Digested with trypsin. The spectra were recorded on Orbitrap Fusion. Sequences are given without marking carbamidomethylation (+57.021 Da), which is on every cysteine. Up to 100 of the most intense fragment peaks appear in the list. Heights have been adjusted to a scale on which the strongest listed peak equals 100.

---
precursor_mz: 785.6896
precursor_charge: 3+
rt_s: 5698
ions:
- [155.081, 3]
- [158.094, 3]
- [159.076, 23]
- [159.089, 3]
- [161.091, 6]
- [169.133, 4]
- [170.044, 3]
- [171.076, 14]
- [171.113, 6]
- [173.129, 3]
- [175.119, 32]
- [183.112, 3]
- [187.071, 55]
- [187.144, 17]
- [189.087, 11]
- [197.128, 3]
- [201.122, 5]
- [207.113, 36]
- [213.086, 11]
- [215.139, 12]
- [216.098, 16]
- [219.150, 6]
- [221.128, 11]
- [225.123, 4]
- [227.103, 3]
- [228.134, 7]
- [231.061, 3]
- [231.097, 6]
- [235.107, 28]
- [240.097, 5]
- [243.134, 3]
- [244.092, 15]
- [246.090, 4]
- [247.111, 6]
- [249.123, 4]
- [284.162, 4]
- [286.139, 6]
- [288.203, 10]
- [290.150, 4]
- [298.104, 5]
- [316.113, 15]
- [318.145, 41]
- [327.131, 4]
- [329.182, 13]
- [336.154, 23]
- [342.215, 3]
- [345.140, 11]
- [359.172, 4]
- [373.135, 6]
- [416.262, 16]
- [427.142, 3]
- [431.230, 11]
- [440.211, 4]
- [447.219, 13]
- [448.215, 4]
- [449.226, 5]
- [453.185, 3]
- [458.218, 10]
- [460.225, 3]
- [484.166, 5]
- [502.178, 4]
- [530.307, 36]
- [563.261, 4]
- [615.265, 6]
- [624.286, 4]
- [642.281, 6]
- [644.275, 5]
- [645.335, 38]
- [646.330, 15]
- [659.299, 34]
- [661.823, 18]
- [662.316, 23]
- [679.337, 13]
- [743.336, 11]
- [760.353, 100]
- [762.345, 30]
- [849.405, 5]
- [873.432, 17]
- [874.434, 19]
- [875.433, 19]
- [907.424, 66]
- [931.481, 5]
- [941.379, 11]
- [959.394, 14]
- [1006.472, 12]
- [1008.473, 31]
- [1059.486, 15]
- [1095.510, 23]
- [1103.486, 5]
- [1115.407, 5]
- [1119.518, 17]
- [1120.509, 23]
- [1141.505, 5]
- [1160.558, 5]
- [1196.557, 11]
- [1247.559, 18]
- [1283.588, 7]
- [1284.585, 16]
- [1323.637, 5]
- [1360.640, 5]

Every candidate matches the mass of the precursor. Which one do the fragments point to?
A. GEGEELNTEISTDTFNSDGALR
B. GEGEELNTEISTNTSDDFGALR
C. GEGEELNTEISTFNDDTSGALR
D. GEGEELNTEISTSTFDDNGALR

GEGEELNTEISTSTFDDNGALR, option D. Matched b and y ions by option: 13 for A, 12 for B, 12 for C and 17 for D.

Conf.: very high
Annotated peaks: 760.353 = y(7), 907.424 = y(8), 187.071 = b(2), 318.145 = internal STF-H2O, 645.335 = y(6), 530.307 = y(5), 175.119 = y(1), 1008.473 = y(9), 1095.510 = y(10), 336.154 = internal STF, 159.076 = a(2), 216.098 = a(3), 416.262 = y(4), 244.092 = b(3), 316.113 = internal EGE, 171.076 = internal ST-H2O, 959.394 = b(9), 329.182 = internal LNT, 215.139 = internal EL-CO, 221.128 = internal TF-CO, 941.379 = b(9)-H2O, 743.336 = y(7)-NH3, 189.087 = internal ST, 345.140 = a(4), 1196.557 = y(11), 213.086 = internal TE-H2O, 288.203 = y(2), 1283.588 = y(12), 228.134 = internal LN, 615.265 = b(6), 373.135 = b(4), 161.091 = internal ST-CO, 231.097 = internal TE, 201.122 = internal IS, 298.104 = internal EGE-H2O, 484.166 = b(5)-H2O, 1141.505 = b(11)-H2O, 225.123 = internal EL-H2O, 502.178 = b(5), 249.123 = internal TF, 183.112 = internal IS-H2O, 342.215 = y(3)-NH3, 158.094 = y(1)-NH3, 173.129 = internal IS-CO, 243.134 = internal EL, 231.061 = internal DD